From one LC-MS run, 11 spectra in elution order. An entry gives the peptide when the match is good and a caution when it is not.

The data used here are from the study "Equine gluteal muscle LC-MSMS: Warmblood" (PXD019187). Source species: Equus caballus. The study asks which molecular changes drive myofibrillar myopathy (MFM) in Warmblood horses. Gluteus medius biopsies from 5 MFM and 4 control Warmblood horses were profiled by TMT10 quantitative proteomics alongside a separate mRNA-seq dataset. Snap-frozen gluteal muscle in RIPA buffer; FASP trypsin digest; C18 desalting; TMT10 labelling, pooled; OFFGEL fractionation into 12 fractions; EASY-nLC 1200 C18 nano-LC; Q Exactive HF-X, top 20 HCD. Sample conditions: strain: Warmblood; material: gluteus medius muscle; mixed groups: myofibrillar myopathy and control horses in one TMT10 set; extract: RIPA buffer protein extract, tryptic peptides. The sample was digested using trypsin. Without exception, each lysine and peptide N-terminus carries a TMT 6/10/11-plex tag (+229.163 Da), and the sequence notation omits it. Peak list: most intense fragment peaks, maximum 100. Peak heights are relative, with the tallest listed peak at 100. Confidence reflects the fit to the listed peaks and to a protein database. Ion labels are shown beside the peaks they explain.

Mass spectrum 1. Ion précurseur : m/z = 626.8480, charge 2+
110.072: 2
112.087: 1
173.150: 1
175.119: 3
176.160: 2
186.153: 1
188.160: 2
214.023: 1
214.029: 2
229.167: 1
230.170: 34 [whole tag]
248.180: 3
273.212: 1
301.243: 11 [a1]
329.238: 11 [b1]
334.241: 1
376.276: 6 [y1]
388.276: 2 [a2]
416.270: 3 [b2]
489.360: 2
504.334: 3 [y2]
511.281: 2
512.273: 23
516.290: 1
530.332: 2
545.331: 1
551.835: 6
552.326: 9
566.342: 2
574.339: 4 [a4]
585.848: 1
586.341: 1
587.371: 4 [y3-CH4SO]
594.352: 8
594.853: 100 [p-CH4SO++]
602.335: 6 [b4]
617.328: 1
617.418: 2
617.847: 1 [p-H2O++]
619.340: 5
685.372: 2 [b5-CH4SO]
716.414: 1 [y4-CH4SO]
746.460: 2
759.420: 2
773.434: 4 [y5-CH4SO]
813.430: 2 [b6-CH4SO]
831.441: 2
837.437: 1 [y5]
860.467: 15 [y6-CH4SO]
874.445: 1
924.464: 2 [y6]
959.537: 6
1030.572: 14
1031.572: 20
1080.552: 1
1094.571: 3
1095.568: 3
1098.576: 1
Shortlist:
* VSGEM(+15.99)QK (90%)
Mods: oxidation on M5 | Formula: C47[13C]8H95N11[15N]2O17S | Order not fixed by the main ion series: G3-E4

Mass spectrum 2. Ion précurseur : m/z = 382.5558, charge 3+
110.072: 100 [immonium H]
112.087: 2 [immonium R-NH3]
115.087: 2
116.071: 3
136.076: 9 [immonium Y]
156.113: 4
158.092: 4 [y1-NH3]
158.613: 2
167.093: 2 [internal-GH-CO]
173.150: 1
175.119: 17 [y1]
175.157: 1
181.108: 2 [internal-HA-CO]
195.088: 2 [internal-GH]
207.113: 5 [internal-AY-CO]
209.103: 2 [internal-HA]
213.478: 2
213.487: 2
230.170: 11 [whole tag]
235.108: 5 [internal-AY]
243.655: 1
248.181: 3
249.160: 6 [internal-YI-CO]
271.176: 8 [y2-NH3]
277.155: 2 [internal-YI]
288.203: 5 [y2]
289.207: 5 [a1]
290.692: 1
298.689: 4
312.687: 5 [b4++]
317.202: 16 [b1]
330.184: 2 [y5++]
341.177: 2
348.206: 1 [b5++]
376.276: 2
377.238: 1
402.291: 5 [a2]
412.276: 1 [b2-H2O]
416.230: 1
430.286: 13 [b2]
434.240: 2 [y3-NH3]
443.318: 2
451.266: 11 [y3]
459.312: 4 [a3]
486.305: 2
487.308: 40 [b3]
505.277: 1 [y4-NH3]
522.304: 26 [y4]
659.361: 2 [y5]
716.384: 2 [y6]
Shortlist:
* SLGHAYIR (99%)
Mods: only the fixed ones | Formula: C49[13C]4H85N14[15N]O13 | Order not fixed by the main ion series: none

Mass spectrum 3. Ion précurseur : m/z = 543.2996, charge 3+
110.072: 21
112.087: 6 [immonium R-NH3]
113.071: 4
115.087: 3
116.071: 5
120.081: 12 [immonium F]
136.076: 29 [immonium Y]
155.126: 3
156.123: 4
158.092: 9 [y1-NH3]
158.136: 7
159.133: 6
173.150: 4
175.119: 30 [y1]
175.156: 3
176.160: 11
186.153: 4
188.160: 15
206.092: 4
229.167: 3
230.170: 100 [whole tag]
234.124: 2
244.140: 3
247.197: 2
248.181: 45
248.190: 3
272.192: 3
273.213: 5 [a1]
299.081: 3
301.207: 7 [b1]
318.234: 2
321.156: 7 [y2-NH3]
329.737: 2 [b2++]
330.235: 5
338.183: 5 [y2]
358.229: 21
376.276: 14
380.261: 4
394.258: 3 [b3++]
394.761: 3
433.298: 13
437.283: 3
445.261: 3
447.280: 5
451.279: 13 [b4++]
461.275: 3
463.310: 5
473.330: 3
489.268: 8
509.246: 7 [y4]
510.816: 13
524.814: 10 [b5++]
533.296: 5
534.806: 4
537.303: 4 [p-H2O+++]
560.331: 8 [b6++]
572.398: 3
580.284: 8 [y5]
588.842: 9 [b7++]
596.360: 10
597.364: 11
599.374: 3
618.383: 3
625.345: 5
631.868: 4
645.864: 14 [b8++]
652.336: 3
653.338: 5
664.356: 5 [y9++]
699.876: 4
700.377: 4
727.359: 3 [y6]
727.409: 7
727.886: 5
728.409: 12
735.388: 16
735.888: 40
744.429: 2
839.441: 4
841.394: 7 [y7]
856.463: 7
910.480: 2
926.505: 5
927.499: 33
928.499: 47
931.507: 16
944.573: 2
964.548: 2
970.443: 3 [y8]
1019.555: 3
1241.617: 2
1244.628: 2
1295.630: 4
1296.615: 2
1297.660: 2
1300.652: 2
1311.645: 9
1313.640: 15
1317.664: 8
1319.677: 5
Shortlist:
* AKENFAGNYR (99%)
Mods: only the fixed ones | Formula: C67[13C]8H116N18[15N]2O20 | Order not fixed by the main ion series: none

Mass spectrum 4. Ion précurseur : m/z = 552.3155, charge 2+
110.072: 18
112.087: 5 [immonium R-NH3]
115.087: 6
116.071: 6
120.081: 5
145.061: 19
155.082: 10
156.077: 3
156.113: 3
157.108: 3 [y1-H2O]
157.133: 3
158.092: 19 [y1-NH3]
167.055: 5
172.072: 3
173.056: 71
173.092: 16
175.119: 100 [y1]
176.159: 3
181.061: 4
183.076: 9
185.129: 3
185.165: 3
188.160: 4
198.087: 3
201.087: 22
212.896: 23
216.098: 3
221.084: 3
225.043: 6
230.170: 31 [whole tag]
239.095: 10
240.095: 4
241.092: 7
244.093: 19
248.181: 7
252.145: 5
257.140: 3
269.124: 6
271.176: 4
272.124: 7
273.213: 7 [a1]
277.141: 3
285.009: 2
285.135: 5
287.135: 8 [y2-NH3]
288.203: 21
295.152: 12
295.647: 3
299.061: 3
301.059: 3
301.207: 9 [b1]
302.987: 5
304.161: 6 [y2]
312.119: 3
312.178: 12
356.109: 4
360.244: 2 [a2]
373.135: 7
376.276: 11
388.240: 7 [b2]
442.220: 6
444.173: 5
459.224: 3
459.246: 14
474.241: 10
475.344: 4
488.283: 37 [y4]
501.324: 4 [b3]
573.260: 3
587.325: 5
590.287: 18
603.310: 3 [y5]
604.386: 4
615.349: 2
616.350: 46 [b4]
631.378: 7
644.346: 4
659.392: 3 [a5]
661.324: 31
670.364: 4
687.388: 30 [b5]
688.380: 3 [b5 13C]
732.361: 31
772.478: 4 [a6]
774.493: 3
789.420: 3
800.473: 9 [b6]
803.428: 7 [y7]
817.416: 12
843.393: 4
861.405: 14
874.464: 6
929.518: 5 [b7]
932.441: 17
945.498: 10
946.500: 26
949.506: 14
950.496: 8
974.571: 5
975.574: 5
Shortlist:
* ASLDAIER (99%)
Mods: only the fixed ones | Formula: C44[13C]4H83N12[15N]O16 | Order not fixed by the main ion series: none

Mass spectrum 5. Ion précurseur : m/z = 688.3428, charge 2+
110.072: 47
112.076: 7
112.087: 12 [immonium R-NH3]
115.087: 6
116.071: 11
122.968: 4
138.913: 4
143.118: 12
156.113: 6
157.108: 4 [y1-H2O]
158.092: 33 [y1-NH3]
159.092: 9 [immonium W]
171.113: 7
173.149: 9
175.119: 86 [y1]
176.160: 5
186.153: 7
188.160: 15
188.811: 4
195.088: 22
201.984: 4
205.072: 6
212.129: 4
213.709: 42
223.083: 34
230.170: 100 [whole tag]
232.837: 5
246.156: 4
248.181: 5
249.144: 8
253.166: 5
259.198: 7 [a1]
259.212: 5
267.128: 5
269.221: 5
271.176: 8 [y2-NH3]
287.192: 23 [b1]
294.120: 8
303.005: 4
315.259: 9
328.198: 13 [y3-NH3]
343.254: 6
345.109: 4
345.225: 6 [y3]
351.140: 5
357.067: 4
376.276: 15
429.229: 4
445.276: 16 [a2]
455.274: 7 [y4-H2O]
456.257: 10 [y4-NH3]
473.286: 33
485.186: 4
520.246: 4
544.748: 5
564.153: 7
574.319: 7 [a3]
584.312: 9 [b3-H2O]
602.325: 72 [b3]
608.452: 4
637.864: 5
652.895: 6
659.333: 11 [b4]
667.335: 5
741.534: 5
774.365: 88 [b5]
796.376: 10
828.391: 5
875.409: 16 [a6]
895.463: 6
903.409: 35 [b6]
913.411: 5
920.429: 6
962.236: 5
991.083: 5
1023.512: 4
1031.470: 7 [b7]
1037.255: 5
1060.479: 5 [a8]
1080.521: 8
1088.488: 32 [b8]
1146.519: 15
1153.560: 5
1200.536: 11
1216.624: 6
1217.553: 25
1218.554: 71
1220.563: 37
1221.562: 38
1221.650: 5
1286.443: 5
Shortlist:
* GWEGDEQGLR (99%)
Mods: only the fixed ones | Formula: C56[13C]4H91N16[15N]O20 | Order not fixed by the main ion series: W2-E3

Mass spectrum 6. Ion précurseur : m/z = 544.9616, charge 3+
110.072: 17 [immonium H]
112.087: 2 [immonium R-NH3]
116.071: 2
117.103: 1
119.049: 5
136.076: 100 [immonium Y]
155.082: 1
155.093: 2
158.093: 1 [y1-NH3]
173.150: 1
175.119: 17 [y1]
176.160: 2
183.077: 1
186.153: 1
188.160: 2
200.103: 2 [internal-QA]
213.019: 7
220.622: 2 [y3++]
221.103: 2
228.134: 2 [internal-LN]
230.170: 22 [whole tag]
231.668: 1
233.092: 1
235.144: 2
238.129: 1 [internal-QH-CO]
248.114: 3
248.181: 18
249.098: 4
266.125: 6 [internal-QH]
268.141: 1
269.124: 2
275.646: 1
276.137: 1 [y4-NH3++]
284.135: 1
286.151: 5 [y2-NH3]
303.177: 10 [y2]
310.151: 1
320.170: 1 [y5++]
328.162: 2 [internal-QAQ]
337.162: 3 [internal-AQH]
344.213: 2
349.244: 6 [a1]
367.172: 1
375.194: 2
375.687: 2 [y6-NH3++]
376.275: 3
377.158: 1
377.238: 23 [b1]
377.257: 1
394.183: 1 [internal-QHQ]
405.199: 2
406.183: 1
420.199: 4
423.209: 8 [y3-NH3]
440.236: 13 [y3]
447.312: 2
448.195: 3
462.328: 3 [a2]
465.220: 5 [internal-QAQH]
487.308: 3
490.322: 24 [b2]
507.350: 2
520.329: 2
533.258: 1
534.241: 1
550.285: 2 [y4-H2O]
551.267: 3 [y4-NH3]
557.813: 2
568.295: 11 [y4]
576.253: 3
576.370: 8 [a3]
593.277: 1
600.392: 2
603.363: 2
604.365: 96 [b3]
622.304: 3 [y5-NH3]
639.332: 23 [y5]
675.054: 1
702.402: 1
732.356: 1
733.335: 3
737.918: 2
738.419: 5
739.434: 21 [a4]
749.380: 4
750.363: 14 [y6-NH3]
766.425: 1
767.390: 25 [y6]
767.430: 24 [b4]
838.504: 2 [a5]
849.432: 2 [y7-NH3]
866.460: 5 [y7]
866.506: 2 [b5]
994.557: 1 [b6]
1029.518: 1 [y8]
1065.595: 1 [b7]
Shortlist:
* FLNYVQAQHQR (99%)
Mods: only the fixed ones | Formula: C71[13C]4H114N21[15N]O19 | Order not fixed by the main ion series: none

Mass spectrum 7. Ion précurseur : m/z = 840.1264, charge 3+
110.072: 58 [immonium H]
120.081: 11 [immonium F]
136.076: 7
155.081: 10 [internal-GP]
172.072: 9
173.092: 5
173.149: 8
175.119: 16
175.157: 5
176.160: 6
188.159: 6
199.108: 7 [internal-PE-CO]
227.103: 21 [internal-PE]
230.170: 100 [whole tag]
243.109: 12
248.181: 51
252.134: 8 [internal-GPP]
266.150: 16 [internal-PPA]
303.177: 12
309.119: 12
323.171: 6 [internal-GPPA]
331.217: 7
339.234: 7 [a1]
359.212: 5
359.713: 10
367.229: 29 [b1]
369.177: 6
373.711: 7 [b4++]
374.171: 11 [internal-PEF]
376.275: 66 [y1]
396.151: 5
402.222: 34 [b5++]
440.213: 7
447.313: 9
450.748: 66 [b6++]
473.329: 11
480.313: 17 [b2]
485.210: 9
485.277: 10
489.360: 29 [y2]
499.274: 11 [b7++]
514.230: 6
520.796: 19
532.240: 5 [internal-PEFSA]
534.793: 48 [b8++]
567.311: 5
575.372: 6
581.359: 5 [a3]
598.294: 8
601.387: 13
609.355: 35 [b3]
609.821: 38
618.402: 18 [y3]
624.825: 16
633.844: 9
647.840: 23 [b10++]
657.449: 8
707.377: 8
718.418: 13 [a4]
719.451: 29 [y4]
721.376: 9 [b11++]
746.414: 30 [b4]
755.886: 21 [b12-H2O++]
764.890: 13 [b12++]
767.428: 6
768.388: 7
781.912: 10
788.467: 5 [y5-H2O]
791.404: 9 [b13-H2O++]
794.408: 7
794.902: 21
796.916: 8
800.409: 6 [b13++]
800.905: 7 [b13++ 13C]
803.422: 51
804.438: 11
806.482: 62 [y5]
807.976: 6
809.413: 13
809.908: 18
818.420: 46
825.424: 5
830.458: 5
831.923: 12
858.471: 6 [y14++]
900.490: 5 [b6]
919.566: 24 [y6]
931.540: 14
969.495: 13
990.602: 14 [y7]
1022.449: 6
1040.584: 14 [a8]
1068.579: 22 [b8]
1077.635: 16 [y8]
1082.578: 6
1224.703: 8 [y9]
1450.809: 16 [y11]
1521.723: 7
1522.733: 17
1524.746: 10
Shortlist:
* HIEHGPPAPEFSALSTEIK (99%)
Mods: only the fixed ones | Formula: C109[13C]8H182N26[15N]2O33 | Order not fixed by the main ion series: P9-E10

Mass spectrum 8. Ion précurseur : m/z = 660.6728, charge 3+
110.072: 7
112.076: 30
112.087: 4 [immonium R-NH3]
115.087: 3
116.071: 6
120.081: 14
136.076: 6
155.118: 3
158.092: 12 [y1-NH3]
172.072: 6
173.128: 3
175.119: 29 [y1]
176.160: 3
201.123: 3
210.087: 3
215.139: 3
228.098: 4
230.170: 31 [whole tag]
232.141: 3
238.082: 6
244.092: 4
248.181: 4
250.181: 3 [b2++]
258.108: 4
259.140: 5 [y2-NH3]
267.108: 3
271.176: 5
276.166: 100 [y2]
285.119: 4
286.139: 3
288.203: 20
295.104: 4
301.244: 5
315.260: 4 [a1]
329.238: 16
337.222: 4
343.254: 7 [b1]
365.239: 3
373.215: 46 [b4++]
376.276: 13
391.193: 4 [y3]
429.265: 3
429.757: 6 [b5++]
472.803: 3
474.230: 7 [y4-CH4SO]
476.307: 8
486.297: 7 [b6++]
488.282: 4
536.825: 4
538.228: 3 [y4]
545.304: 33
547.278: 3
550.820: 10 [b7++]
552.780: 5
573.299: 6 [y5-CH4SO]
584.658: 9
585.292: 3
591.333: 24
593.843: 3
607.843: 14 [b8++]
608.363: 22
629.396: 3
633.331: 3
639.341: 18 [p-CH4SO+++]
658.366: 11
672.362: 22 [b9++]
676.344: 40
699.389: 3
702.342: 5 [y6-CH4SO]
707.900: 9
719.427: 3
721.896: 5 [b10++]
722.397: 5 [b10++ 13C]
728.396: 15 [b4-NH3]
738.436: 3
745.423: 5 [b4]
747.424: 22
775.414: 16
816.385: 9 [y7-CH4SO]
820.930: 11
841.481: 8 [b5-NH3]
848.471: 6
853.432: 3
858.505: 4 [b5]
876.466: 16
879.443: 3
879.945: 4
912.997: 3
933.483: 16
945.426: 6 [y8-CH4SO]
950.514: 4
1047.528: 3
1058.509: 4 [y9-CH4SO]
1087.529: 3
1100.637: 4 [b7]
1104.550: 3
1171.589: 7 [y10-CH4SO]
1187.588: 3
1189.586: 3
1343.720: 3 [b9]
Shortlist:
* IRMDILENEVM(+15.99)DTR (99%)
Mods: oxidation on M11 | Formula: C79[13C]4H143N22[15N]O28S2 | Order not fixed by the main ion series: M3-D4

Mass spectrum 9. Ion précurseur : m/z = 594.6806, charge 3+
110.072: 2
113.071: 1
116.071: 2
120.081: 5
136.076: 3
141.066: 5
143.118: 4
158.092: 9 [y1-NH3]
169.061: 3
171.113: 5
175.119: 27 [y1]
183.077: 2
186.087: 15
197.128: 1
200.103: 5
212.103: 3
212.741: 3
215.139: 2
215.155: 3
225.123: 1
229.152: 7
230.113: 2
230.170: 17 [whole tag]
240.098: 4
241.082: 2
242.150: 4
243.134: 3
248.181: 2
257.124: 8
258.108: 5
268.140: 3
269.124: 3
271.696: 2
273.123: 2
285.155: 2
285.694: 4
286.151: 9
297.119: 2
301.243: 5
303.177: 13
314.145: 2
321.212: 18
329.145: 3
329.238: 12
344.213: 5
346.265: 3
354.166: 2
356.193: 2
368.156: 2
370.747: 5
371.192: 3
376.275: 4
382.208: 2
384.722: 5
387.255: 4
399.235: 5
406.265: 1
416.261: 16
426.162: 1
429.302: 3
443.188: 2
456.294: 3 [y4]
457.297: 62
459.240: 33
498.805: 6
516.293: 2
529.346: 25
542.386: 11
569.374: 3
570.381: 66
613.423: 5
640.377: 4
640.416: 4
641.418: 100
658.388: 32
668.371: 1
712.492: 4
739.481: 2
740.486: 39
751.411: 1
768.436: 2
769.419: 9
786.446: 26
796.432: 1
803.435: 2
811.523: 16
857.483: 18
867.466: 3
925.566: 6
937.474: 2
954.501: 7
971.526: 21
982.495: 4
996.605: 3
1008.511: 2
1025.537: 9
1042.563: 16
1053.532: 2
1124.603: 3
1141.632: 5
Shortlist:
* GLELLLSQGADPALR (60%)
* AVGLAGTFRAFLSSR (5%)
* other (35%)
More than one peptide fits the precursor and some of the fragments.

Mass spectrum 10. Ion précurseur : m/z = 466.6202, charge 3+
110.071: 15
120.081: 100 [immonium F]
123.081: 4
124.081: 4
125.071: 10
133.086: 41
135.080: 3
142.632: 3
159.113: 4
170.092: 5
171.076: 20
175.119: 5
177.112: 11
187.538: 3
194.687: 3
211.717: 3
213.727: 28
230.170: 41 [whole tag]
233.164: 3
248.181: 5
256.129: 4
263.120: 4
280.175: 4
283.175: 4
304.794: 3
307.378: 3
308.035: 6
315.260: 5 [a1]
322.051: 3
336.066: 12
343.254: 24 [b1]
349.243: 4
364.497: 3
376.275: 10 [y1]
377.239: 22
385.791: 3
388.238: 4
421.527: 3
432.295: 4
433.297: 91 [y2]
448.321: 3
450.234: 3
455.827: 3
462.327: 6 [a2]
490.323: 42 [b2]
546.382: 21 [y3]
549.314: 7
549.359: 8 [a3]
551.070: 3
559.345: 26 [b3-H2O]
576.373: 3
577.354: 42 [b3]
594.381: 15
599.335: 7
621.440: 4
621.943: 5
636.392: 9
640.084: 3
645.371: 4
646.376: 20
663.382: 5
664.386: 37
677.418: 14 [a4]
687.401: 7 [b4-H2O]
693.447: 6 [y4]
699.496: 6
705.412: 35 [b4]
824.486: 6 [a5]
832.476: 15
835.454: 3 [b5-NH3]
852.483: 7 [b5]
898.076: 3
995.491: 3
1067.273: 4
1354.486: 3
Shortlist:
* LFSQFLGK (99%)
Mods: only the fixed ones | Formula: C62[13C]8H110N12[15N]2O15 | Order not fixed by the main ion series: none

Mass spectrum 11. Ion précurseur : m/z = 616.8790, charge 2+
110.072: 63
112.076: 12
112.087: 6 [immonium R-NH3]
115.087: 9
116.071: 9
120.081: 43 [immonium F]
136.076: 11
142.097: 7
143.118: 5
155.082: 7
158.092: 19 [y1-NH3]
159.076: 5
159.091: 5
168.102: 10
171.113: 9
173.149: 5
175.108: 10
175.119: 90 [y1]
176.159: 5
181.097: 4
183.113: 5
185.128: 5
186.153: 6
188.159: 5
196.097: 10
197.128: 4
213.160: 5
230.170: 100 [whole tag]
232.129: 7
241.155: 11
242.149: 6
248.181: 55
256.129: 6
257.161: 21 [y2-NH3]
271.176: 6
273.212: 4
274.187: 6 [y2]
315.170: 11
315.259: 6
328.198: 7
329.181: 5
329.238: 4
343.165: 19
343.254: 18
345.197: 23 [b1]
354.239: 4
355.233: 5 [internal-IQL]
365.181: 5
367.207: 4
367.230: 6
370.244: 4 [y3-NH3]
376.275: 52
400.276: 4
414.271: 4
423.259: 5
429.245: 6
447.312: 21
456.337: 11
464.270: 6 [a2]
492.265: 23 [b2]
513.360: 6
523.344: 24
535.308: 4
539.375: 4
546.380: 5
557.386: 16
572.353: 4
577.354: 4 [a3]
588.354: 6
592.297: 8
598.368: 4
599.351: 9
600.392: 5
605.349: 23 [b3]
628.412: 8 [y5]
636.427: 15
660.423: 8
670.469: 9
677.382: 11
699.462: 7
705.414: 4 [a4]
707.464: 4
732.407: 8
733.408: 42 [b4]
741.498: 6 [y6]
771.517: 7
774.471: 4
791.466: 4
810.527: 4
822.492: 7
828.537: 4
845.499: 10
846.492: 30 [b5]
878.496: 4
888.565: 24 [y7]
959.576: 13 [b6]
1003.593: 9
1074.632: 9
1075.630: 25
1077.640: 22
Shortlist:
* DFIQLLVR (99%)
Mods: only the fixed ones | Formula: C55[13C]4H98N13[15N]O14 | Order not fixed by the main ion series: none